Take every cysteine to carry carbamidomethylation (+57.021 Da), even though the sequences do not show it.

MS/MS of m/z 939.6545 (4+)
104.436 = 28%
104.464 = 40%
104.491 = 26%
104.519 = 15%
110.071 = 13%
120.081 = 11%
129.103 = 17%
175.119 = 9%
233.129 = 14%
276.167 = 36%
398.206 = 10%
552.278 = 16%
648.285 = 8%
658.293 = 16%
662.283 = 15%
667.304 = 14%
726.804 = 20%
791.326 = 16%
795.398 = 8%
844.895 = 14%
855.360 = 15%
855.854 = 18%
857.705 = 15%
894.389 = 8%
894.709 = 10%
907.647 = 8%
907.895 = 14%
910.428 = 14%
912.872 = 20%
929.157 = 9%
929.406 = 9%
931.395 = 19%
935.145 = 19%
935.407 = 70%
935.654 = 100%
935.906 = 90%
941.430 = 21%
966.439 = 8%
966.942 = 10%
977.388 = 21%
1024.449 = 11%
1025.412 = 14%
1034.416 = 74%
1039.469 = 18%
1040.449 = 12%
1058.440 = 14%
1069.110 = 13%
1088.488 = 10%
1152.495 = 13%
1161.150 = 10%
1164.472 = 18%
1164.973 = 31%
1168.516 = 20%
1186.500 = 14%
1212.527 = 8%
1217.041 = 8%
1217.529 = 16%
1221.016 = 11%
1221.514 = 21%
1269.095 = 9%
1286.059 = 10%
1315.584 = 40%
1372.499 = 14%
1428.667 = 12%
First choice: EREEEQQEQHEEQDENPYIFEEDKDFETR
Confidence: 99%
Formula: C157H227N43O65
Theoretical neutral mass: 3754.5779 Da
Mass error: +2.9 ppm
Bonds covered: 20 of 28
Order not fixed by the main ion series: E1-Q7, P17-Y18, F26-E27
Matched peaks: 935.654 (parent-NH3⁴⁺ M+1); 935.906 (parent-NH3⁴⁺ M+2); 1034.416 (b16²⁺); 935.407 (parent-NH3⁴⁺); 1315.584 (y10); 276.167 (y2); 1164.973 (b18²⁺ M+1); 1221.514 (b19²⁺ M+1); 977.388 (b15²⁺); 726.804 (b11²⁺); 912.872 (b14²⁺); 1168.516 (y9); 935.145 (parent-H2O⁴⁺); 855.854 (b13²⁺ M+1); 1039.469 (y8); 1164.472 (b18²⁺); 552.278 (y4); 658.293 (y10²⁺); 791.326 (b12²⁺); 662.283 (b10²⁺); 855.360 (b13²⁺); 910.428 (y7); 1025.412 (b16-H2O²⁺); 844.895 (y13²⁺); 1186.500 (b9); 1058.440 (b8); 667.304 (y5); 1152.495 (y18²⁺); 110.071 (imm H); 1428.667 (y11); 120.081 (imm F); 1221.016 (b19²⁺); 966.942 (y15²⁺ M+1); 398.206 (y6²⁺); 929.406 (b7); 175.119 (y1); 795.398 (y6); 966.439 (y15²⁺)

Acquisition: Conditions of this sample: material: tempeh; extract: SDS lysate, S-Trap tryptic peptides. Digested with trypsin. Tandem mass spectra were obtained on Orbitrap Exploris 480 by means of HCD fragmentation.